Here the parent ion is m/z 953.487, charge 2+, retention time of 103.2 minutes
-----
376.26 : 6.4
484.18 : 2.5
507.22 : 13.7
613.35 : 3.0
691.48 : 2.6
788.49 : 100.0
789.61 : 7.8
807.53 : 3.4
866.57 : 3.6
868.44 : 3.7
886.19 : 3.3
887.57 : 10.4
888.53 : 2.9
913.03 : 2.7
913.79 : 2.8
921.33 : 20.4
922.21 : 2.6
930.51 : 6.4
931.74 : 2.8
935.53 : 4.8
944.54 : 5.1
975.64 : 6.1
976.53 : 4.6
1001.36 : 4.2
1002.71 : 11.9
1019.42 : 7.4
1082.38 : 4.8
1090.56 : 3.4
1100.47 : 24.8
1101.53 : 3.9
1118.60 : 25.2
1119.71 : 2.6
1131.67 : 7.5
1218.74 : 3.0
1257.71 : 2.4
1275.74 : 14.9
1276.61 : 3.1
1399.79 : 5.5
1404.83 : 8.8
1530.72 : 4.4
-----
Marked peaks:
| m/z | ion |
|---|---|
| 376.26 | y1+ |
| 484.18 | b5-H2O+ |
| 507.22 | y2+ |
| 613.35 | b6-H2O+ |
| 691.48 | y4+ |
| 788.49 | y5+ |
| 789.61 | y5+ isotope |
| 887.57 | y6+ |
| 888.53 | y6+ isotope |
| 944.54 | precursor-H2O++ |
| 1001.36 | b10-H2O+ |
| 1002.71 | y7+ |
| 1019.42 | b10+ |
| 1090.56 | a11+ |
| 1100.47 | b11-H2O+ |
| 1118.60 | b11+ |
| 1119.71 | b11+ isotope |
| 1131.67 | y8+ |
| 1218.74 | y9+ |
| 1257.71 | y10-H2O+ |
| 1275.74 | y10+ |
| 1276.61 | y10+ isotope |
| 1399.79 | b14+ |
| 1404.83 | y11+ |
| 1530.72 | b15+ |
Best match: TSVDVEGSEDVPALMK[TMT6plex], almost certain
PTMs: a TMT 6/10/11-plex tag on K16
Monoisotopic mass: 1904.9604 Da
Protein: YbjN domain-containing protein (PAPYR_1983, A0ABQ8UUJ3)
Protein positions: 103-118
Protein's organism: Paratrimastix pyriformis
Neutral mass: 1904.959 Da
Order taken from the database: T1-V5, A13-L14

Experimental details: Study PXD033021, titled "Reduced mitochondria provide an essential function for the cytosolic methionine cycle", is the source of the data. Sample source (organism): Paratrimastix pyriformis. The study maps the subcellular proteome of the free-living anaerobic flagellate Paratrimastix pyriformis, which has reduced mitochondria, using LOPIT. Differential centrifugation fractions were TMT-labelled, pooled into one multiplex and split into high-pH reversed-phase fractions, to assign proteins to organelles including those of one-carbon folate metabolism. Sample details: material: cells; tmt channels: differential centrifugation subcellular fractions (LOPIT). The protease here was trypsin. The fragmentation method was CID, and the measurements were made on Orbitrap Fusion. Fragments were measured at unit resolution, so match them within 0.5 m/z.